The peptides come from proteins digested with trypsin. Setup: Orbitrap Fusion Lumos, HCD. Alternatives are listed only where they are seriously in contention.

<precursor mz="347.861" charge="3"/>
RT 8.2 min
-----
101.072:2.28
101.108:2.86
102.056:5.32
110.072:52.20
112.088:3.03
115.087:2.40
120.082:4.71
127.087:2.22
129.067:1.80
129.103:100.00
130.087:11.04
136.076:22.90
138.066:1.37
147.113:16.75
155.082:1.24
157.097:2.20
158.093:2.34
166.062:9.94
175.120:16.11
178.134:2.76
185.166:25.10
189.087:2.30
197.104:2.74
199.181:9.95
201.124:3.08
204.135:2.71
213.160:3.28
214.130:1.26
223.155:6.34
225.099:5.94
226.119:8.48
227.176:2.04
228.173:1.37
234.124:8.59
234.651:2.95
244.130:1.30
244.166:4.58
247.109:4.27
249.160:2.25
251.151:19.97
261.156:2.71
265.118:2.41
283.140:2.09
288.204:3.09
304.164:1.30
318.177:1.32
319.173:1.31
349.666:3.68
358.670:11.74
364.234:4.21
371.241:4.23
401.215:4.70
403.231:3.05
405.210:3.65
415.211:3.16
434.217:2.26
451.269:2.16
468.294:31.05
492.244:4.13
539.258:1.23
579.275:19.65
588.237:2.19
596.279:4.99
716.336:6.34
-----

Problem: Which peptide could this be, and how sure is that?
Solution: VILHSSSGNK 99%

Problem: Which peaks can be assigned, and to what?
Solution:
imm. K: 101.108
imm. H: 110.072
y1-H2O: 129.103
y1-NH3: 130.087
y1: 147.113
a2: 185.166
b2: 213.160
y2-NH3: 244.130
y2: 261.156
y3: 318.177
y7-H2O^2: 349.666
y7^2: 358.670
int(ILH): 364.234
y4: 405.210
y8^2: 415.211
int(ILHS): 451.269
y5: 492.244
y6: 579.275
y7: 716.336

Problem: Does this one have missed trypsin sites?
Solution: Missed sites: 0.

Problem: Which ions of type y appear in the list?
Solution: y1, y2, y3, y4, y5, y6, y7 and y8.

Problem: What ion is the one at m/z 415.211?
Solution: For m/z 415.211, the assignment is y8^2: the last 8 residues (LHSSSGNK), charge 2+.

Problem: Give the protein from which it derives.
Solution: Structural maintenance of chromosomes flexible hinge domain-containing protein 1 (SMCHD1, A6NHR9), residues 750 to 759.